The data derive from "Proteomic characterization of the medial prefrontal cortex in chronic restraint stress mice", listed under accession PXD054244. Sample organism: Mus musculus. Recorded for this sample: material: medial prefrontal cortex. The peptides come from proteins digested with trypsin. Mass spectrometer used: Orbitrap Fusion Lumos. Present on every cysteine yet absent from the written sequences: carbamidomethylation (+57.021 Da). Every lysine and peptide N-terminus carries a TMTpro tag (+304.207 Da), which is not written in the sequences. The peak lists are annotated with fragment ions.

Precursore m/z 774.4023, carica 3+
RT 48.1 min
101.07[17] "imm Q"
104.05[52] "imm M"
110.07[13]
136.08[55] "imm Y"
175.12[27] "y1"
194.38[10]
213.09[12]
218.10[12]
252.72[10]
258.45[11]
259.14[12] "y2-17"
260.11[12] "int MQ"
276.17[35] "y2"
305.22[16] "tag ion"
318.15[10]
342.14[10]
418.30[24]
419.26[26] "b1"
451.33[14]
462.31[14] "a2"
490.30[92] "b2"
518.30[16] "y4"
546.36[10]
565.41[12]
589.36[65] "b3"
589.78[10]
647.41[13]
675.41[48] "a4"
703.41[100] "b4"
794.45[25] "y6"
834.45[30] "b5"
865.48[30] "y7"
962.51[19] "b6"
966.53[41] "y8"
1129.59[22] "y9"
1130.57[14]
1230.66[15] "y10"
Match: NAVNMQETYTAYLIETR
Confidence: 99%
PTMs: only the fixed ones
Explained intensity: 81%
Cleavages seen: 14 of 16
Residues the ladder does not order: Y12-L13, I14-E15